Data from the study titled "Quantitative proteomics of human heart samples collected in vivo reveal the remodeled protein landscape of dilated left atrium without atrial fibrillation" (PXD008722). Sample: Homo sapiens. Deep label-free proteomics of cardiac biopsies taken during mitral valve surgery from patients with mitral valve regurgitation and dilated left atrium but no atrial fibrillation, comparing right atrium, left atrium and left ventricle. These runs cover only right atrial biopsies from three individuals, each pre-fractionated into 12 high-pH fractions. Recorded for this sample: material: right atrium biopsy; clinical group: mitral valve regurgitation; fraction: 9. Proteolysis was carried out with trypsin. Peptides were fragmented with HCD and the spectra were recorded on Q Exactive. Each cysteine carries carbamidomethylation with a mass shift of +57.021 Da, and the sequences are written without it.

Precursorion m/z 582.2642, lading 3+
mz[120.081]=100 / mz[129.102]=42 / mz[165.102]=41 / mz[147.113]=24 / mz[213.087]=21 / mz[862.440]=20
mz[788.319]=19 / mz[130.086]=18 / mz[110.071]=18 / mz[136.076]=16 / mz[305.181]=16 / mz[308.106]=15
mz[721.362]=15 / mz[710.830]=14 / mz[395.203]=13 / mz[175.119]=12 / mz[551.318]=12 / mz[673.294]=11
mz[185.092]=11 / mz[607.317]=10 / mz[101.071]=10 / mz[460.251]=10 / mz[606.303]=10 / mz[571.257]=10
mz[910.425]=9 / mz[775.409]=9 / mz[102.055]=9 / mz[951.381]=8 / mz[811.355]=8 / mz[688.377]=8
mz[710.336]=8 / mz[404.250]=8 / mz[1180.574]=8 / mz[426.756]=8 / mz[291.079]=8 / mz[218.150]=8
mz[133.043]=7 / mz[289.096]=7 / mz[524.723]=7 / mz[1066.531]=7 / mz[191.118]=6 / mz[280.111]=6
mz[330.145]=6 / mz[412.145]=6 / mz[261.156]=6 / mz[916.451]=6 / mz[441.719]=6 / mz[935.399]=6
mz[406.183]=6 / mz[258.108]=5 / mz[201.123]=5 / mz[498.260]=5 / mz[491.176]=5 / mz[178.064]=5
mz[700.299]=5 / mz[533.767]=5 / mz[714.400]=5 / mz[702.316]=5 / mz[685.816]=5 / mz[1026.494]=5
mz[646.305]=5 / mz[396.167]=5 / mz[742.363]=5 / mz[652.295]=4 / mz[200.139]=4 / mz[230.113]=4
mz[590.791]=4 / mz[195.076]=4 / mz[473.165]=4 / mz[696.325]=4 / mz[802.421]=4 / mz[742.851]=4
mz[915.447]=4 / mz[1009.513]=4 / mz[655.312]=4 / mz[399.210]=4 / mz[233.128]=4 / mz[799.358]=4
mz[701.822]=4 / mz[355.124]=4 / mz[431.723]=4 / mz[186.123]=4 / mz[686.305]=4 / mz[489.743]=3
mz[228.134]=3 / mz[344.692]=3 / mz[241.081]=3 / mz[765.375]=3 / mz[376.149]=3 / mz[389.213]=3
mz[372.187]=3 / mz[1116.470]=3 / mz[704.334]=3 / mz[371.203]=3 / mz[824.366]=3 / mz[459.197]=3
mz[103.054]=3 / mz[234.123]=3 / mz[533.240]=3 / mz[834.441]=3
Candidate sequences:
1. FCQENGFSSHFVSAK (near certain)
Calculated mass: 1743.7675 Da
Explained intensity: 48%
Bond coverage: 14 of 14
Source protein: Ras-related protein Rab-28 (RAB28, P51157)
Residues: 147-161
Protein's organism: Homo sapiens
Neutral mass: 1743.771 Da
Order taken from the database: none
Annotated peaks:
Q immonium: 101.071
E immonium: 102.055
H immonium: 110.071
F immonium: 120.081
y1-H2O: 129.102
y1-NH3: 130.086
C(cam) immonium: 133.043
y1: 147.113
y2-H2O: 200.139
y2-NH3: 201.123
y2: 218.150
a2: 280.111
y3: 305.181
b2: 308.106
y6++: 344.692
y4: 404.250
y8++: 431.723
int. FSSH: 459.197
y14+++: 533.240
y10++: 533.767
y5: 551.318
y11++: 590.791
y12-H2O++: 646.305
y12++: 655.312
y6: 688.377
y13-H2O++: 710.336
y13-NH3++: 710.830
y7: 775.409
y14++: 799.358
y8: 862.440
y9: 1009.513
y10: 1066.531
y11: 1180.574